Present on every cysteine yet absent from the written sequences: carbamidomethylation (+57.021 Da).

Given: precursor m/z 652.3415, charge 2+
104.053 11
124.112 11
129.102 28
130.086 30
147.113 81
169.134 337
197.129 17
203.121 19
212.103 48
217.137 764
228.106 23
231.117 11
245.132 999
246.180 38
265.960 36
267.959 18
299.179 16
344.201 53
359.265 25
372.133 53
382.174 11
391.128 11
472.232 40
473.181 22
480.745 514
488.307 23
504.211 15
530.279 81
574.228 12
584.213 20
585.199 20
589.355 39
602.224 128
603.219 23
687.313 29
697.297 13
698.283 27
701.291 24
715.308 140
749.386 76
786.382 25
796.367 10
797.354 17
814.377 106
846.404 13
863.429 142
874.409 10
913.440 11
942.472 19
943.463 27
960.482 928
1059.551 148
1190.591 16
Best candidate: LMVPNCTEIVK - 0.99
Mods: only the fixed ones; Precursor error: +0.7 ppm; Share of listed intensity explained: 91%; Bonds covered: 10 of 10; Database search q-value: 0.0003
Fragment ions:
104.053 → M immonium
129.102 → y1-H2O
130.086 → y1-NH3
147.113 → y1
169.134 → VP-CO internal
197.129 → VP internal
203.121 → MV-CO internal
212.103 → PN internal
217.137 → a2
231.117 → MV internal
245.132 → b2
246.180 → y2
344.201 → b3
359.265 → y3
372.133 → PNC internal
391.128 → CTE internal
472.232 → y8-NH3++
473.181 → PNCT internal
480.745 → y8++
488.307 → y4
504.211 → CTEI internal
530.279 → y9++
589.355 → y5
602.224 → PNCTE internal
715.308 → PNCTEI internal
749.386 → y6
846.404 → y7-NH3
863.429 → y7
942.472 → y8-H2O
943.463 → y8-NH3
960.482 → y8
1059.551 → y9
1190.591 → y10

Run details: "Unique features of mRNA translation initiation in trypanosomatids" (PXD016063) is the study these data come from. The study's record names Leishmania tarentolae and Trypanosoma cruzi strain CL Brener. Digestion protease: trypsin. Spectra were acquired on Q Exactive.